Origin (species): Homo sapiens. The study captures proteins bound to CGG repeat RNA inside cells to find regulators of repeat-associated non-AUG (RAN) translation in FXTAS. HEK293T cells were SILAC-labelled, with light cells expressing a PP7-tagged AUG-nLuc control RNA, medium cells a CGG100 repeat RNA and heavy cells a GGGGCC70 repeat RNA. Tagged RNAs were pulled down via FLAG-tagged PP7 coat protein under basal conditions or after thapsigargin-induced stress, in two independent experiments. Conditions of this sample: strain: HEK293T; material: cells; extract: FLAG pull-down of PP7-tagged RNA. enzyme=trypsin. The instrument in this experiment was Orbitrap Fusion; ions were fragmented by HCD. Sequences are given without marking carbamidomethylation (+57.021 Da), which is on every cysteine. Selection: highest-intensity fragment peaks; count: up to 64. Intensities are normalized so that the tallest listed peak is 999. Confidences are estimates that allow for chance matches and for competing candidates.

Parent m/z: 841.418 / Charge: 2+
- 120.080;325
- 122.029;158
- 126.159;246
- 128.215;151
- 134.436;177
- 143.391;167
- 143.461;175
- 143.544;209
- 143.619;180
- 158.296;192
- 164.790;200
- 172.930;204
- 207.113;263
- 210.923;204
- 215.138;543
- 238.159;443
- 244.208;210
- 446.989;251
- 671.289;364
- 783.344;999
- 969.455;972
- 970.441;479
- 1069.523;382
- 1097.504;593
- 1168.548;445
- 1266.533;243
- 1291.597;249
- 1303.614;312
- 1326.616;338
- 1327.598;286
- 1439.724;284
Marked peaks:
238.159,y2
783.344,y7
969.455,y9
1097.504,y10
1168.548,y11
1326.616,y13
1439.724,y14
215.138,a2
Top hit: EILGTAQSVGCNVDGR[+6.0201]
Certainty: high
PTMs: a heavy SILAC label on R16
Chemical formula: C61[13C]6H114N22O26S
Calculated mass: 1680.8197 Da
Source protein: Large ribosomal subunit protein uL11 (RPL12, P30050)
Residues: 131-146
Neutral mass: 1680.821 Da